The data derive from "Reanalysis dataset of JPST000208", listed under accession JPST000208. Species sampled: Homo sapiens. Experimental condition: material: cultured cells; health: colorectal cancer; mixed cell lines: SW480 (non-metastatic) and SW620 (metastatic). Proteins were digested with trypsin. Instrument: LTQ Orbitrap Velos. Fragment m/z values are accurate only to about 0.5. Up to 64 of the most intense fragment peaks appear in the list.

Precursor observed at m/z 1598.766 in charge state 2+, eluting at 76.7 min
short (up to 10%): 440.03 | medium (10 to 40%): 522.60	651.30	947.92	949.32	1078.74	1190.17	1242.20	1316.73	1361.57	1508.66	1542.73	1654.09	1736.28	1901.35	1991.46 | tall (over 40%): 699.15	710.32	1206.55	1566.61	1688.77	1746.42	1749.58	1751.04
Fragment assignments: y6 710.32, y13 1508.66, y15 +LQ 1749.58, b8 949.32, b10 +QE 1206.55, b14 1688.77, y12-H2O 1361.57, b13-H2O 1542.73
Top candidate: SEEM[+15.9949]QTVQQEQLLQETQALQQSFLSEK [0.60]
Neutral mass: 3195.517 Da